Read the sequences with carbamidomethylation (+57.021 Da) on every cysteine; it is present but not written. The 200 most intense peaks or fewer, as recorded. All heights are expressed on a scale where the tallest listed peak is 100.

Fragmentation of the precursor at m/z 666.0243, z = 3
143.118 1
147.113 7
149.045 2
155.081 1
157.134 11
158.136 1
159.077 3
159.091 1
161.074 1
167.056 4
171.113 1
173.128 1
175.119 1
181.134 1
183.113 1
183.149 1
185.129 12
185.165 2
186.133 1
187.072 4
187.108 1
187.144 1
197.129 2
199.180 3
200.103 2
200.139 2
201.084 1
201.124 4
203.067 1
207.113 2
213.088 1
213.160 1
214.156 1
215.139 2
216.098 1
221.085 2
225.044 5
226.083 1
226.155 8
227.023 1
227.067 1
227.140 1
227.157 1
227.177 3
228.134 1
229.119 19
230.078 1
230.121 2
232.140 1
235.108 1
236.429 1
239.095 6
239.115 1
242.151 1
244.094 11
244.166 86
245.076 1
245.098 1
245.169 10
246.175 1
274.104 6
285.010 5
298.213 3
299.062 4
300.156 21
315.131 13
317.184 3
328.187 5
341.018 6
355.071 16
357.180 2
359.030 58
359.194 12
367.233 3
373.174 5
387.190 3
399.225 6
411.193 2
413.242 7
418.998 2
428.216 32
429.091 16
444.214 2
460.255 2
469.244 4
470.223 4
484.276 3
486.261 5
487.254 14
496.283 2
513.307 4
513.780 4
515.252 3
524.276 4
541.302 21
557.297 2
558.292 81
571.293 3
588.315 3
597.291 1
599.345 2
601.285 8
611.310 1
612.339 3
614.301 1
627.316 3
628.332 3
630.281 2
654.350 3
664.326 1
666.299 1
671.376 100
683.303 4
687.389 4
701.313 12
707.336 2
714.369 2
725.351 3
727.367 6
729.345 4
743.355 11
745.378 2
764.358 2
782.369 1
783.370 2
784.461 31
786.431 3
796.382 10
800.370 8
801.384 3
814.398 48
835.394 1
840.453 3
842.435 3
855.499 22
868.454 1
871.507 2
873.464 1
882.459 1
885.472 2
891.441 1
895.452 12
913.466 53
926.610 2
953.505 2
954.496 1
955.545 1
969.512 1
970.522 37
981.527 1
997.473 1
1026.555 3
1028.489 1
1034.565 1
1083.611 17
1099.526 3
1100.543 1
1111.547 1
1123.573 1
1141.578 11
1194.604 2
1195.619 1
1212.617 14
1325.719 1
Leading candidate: IADQISDAVLDAILAQDPK (0.99)
Mods: none
Molecular formula: C87H146N22O31
Monoisotopic mass: 1995.0524 Da
Matched intensity: 75%
Bond coverage: 17 of 18
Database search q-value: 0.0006
From protein: S-adenosylmethionine synthase (metK, A0AAW6NSW4)
Location: 19-37
Order not shown by the fragments: I1-A2
Fragment assignments:
* 143.118 = int. AV-CO
* 147.113 = y1
* 157.134 = a2
* 158.136 = a2 isotope
* 159.077 = int. AD-CO
* 171.113 = int. AV
* 173.128 = int. IS-CO
* 183.113 = int. IS-H2O
* 185.129 = b2
* 185.165 = int. VL-CO
* 186.133 = b2 isotope
* 187.072 = int. AD
* 199.180 = int. IL-CO
* 200.103 = int. AQ
* 201.124 = int. IS
* 203.067 = int. SD
* 213.088 = int. DP
* 213.160 = int. VL
* 214.156 = int. QI-CO
* 216.098 = int. DQ-CO
* 226.155 = y2-H2O
* 227.140 = y2-NH3
* 227.177 = int. IL
* 229.119 = int. LD
* 230.121 = int. LD isotope
* 242.151 = int. QI
* 244.094 = int. DQ
* 244.166 = y2
* 245.098 = int. DQ isotope
* 245.169 = y2 isotope
* 246.175 = y2 2nd isotope
* 274.104 = int. SDA
* 298.213 = int. AIL
* 300.156 = b3
* 315.131 = int. ADQ
* 328.187 = int. VLD
* 357.180 = int. DQI
* 359.194 = y3
* 373.174 = int. SDAV
* 387.190 = int. ISDA
* 399.225 = int. DAVL
* 411.193 = b4-NH3
* 413.242 = int. LDAI
* 428.216 = b4
* 444.214 = int. DQIS
* 469.244 = y4-H2O
* 470.223 = y4-NH3
* 487.254 = y4
* 513.307 = a5
* 524.276 = b5-NH3
* 541.302 = b5
* 558.292 = y5
* 611.310 = b6-NH3
* 628.332 = b6
* 654.350 = y6-NH3
* 671.376 = y6
* 725.351 = b7-H2O
* 743.355 = b7
* 784.461 = y7
* 796.382 = b8-H2O
* 814.398 = b8
* 840.453 = y16-NH3++
* 855.499 = y8
* 885.472 = a9
* 895.452 = b9-H2O
* 913.466 = b9
* 953.505 = y9-NH3
* 970.522 = y9
* 1026.555 = b10
* 1083.611 = y10
* 1123.573 = b11-H2O
* 1141.578 = b11
* 1194.604 = b12-H2O
* 1212.617 = b12

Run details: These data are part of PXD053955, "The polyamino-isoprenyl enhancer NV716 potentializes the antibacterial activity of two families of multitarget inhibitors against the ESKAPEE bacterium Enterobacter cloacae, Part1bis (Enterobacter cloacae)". Taxonomy: Enterobacter cloacae. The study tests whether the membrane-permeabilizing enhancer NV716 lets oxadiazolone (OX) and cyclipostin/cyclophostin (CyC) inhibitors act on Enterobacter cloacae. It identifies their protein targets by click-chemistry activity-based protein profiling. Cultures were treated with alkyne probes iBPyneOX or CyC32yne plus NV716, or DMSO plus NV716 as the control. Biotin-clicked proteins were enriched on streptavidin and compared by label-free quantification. Digestion: trypsin. Acquired on Q Exactive Plus. Fragment peaks have been charge-reduced to 1+ wherever their charge could be determined.